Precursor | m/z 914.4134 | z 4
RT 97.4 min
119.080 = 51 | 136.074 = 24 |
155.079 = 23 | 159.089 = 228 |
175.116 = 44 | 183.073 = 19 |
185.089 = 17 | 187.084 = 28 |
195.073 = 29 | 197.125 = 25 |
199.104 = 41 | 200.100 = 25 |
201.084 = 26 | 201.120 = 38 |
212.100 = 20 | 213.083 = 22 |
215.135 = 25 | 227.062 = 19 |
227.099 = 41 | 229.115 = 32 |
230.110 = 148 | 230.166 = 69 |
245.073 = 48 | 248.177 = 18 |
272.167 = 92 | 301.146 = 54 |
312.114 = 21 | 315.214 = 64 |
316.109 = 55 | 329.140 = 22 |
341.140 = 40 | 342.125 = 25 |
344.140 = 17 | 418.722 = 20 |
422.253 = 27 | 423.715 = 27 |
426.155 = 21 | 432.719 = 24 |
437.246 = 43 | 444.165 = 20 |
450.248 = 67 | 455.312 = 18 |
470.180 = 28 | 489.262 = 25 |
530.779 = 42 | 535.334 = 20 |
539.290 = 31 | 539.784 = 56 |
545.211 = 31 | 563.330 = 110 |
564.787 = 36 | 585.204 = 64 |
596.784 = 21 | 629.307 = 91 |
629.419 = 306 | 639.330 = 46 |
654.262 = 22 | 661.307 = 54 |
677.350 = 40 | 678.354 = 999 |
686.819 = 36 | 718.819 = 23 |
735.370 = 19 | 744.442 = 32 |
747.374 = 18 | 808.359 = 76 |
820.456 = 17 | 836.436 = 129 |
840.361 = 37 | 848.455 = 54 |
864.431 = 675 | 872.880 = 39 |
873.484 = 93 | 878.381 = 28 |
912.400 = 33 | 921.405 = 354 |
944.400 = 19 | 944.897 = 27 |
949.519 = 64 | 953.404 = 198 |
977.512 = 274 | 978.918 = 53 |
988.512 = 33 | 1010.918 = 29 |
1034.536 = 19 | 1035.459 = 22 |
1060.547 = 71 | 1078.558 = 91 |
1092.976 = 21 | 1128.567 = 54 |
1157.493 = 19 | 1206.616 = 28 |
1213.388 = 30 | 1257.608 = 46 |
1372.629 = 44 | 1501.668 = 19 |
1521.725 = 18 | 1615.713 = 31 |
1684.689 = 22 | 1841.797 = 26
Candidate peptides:
* [TMT6plex]-GYLDWITQAEDIDPENEDEGM[Oxidation]DEDK[TMT6plex]PR | 0.99
Modified residues: a TMT 6/10/11-plex tag on the N-terminus, oxidation on M21 and a TMT 6/10/11-plex tag on K25
Monoisotopic mass: 3653.6721 Da
Share of listed intensity explained: 87%
Bond coverage: 20 of 26
Organism: Mus musculus
Observed mass: 3653.624 Da
Residues whose order the peaks leave open: G1-Y2, A9-D11, P14-E15, N16-E17, G20-M21
Annotated peaks: 678.354 [b4], 864.431 [b5], 921.405 [y14-CH4SO(2+)], 629.419 [y3], 977.512 [b6], 159.089 [Imm-W], 953.404 [y14(2+)], 230.110 [TQ internal], 836.436 [a5], 563.330 [b3], 873.484 [y5], 272.167 [y2], 629.307 [y9-CH4SO(2+)], 1078.558 [b7], 808.359 [y12-CH4SO(2+)], 1060.547 [b7-H2O], 230.166 [whole tag], 450.248 [b2], 585.204 [PENED internal], 949.519 [a6], 315.214 [y3(2+)], 316.109 [AED internal], 661.307 [y9(2+)], 1128.567 [y8-CH4SO], 301.146 [TQA internal], 978.918 [y15-CH4SO(2+)], 245.073 [ED internal], 1257.608 [y9-CH4SO], 175.116 [y1], 1372.629 [y10-CH4SO], 437.246 [y5(2+)], 227.099 [PE internal], 199.104 [PE-CO internal], 341.140 [PEN internal], 201.120 [LD-CO internal], 840.361 [y12(2+)], 686.819 [y10-CH4SO(2+)], 564.787 [y8-CH4SO(2+)], 988.512 [y6], 229.115 [LD internal], 744.442 [y4], 1615.713 [y12-CH4SO], 1010.918 [y15(2+)], 1206.616 [b8], 470.180 [PENE internal], 944.897 [y14-NH3(2+)], 422.253 [a2], 1841.797 [y14-CH4SO], 201.084 [AE internal], 197.125 [IT-H2O internal], 342.125 [DPE internal], 200.100 [QA internal], 215.135 [IT internal], 136.074 [Imm-Y], 718.819 [y10(2+)], 329.140 [QAE internal], 213.083 [DP internal], 596.784 [y8(2+)], 444.165 [QAED internal], 212.100 [TQ-H2O internal], 535.334 [a3], 1501.668 [y11-CH4SO], 183.073 [AE-H2O internal], 944.400 [y14-H2O(2+)], 227.062 [ED-H2O internal], 1521.725 [b11], 455.312 [K[TMT6plex]P internal], 344.140 [DID internal], 185.089 [DP-CO internal]

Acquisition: Species of origin: Mus musculus. Conditions of this sample: run type: fraction series; material: striatum; mixed conditions: vehicle + L-dopa and sitagliptin + L-dopa; fraction: fraction 05. Proteins were proteolysed with trypsin. Precursors were fragmented using HCD; instrument: Orbitrap Exploris 240.